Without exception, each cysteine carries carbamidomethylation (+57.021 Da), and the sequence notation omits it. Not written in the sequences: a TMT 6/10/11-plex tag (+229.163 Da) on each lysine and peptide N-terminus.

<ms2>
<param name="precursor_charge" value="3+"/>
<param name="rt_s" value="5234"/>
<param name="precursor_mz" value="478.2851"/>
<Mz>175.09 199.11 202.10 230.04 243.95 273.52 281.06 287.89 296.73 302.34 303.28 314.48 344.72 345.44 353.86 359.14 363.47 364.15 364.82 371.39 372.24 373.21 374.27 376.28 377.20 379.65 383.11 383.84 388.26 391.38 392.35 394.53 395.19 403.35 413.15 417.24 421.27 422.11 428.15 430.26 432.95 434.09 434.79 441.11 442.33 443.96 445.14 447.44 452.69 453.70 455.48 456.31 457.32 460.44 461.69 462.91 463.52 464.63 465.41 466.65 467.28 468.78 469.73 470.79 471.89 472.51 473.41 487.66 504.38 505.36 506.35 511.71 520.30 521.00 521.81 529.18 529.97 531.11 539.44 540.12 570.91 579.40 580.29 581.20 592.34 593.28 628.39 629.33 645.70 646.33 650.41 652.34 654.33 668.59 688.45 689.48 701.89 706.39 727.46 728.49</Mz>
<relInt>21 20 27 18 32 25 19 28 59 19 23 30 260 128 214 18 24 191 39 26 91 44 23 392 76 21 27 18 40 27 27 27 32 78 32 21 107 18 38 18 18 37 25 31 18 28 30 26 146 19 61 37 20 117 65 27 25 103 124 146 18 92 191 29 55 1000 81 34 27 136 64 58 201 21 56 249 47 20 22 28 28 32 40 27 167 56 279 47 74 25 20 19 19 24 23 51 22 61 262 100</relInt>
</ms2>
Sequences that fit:
1. VAEVVNSEK - confident, 99%
Theoretical neutral mass: 1431.8339 Da | Matched intensity: 57% | Observed mass: 1431.833 Da | Order not shown by the fragments: V1-E3
Fragment assignments:
376.28 y1
505.36 y2
592.34 y3
706.39 y4
353.86 y4^2
452.69 y6^2
628.39 b4
727.46 b5
364.15 b5^2
421.27 b6^2
464.63 b7^2
344.72 y4-18^2
520.30 b8-18^2
372.24 a2
529.18 b3 or b8^2
472.51 precursor-18^3
377.20 y1 13C
593.28 y3 13C
629.33 b4 13C
728.49 b5 13C

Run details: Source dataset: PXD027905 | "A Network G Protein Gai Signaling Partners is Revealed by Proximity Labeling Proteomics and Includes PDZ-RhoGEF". This one is from Homo sapiens. Enzyme: trypsin. Instrument: Orbitrap Fusion, CID. Expect fragment mass errors of up to 0.5 m/z.